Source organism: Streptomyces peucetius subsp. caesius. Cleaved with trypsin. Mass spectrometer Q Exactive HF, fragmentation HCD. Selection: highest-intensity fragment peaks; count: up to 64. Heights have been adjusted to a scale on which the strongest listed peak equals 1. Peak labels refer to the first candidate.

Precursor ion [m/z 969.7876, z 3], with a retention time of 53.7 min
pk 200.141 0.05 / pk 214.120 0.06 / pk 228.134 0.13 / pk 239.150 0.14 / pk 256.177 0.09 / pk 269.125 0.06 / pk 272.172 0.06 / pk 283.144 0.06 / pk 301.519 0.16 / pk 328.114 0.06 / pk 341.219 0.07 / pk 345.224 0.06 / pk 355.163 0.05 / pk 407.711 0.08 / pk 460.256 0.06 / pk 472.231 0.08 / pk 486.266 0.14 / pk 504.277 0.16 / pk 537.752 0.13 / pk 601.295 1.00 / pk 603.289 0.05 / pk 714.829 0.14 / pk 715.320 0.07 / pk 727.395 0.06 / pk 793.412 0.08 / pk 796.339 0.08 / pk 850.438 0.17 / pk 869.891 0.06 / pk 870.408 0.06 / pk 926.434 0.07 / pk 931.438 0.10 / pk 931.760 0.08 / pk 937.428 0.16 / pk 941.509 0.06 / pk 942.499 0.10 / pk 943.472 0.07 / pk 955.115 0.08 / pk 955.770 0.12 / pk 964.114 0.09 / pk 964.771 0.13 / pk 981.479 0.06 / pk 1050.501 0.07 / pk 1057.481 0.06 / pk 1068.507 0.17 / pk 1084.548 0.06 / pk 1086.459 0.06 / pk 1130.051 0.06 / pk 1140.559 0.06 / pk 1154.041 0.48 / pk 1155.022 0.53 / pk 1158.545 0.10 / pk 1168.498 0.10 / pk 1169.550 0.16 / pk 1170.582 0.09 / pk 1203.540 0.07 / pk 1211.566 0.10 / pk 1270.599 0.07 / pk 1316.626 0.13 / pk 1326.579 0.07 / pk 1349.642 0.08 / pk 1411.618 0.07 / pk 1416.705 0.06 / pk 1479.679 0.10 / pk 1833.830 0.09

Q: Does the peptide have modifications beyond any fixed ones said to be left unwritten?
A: No, none to report.

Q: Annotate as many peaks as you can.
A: y2 +RP 272.172 | y4 +TS 460.256 | y7 +GYL 793.412 | y8 +G 850.438 | y9 +M 981.479 | y10 +S 1068.507 | y11 +T 1169.550 | y12 +F 1316.626 | y13 +Y 1479.679 | y17 1833.830 | y21²⁺ 1154.041 | y22²⁺ +D 1211.566 | y24²⁺ +TE 1326.579 | b2 +VR 256.177 | b4 +TE 486.266 | b5 +D 601.295 | b7²⁺ +GR 407.711 | b8 +E 943.472 | b8²⁺ 472.231 | b9²⁺ +M 537.752 | b13²⁺ 714.829 | b15²⁺ +YF 869.891 | b20²⁺ 1086.459 | y10-H2O 1050.501 | b2-NH3 239.150 | b8-NH3 926.434 | b9-NH3 1057.481 | b13-NH3 1411.618 | precursor-NH3³⁺ 964.114

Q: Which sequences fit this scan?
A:
1. VRTEDGREMPAGEYFTSMGGYLTSRP 0.99

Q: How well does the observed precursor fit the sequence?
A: The error is +2.8 ppm relative to the theoretical m/z of 969.7849.

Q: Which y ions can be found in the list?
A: y2, y4, y7, y8, y9, y10, y11, y12, y13, y17, y21, y22 and y24.